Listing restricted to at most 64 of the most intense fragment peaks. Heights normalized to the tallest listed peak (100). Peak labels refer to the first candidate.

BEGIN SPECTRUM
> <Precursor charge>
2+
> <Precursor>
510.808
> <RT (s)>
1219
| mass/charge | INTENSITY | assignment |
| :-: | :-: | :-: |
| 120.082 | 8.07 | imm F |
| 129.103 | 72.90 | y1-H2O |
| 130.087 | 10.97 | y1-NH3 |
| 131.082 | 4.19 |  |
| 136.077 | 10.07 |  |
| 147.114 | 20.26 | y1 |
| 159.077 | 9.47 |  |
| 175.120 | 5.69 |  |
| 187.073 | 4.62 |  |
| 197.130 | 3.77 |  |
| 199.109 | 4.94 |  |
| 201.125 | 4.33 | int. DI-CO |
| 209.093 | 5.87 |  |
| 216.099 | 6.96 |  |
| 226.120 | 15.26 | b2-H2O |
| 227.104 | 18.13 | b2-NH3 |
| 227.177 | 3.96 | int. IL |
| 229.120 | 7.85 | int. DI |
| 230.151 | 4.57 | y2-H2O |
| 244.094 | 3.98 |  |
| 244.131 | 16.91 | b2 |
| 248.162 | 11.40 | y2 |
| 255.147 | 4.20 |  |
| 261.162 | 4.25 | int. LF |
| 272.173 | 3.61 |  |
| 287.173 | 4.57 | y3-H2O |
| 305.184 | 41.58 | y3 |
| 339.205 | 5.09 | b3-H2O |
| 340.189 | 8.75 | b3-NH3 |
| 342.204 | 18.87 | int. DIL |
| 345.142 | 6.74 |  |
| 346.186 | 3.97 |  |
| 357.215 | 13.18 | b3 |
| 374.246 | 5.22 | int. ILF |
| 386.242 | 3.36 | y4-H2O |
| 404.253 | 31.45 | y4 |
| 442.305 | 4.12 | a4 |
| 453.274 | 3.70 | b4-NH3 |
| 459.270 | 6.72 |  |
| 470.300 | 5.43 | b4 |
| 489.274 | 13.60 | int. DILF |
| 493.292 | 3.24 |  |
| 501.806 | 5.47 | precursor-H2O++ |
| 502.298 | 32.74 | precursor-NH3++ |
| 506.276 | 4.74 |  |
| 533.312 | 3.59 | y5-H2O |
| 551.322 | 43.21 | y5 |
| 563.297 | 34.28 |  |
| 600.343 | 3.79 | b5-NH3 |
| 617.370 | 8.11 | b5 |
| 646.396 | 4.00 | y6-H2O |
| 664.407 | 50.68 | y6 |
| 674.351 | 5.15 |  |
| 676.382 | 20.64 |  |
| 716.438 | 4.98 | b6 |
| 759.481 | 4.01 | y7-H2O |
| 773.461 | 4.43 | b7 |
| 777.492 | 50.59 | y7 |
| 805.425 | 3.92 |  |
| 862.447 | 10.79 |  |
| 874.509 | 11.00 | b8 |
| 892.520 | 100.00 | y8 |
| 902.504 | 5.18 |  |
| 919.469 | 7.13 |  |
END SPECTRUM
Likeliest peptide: KDILFVGTK (99%)
Modified residues: none; Molecular formula: C48H81N11O13; Monoisotopic mass: 1019.6015 Da; Intensity explained: 79%; Protein's organism: Kuenenia stuttgartiensis
Another precursor seems to contribute: TGGELGSFPR, charge 2, m/z 510.76; its peaks: b2 159.077, y1 175.120, b3 216.099, y2 272.173, b4 345.142, y4 506.276, y5 563.297, y6 676.382, y7 805.425, y8 862.447, y9 919.469

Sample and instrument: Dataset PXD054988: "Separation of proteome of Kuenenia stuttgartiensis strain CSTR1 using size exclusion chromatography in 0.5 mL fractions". This sample is of Candidatus Kuenenia stuttgartensis origin. The sample: run type: fraction series; strain: CSTR1; material: cell extract; extract: size exclusion fraction F3 (0.5 mL); fraction: F3. Protease used: trypsin. Recorded with HCD fragmentation (instrument: Orbitrap Fusion).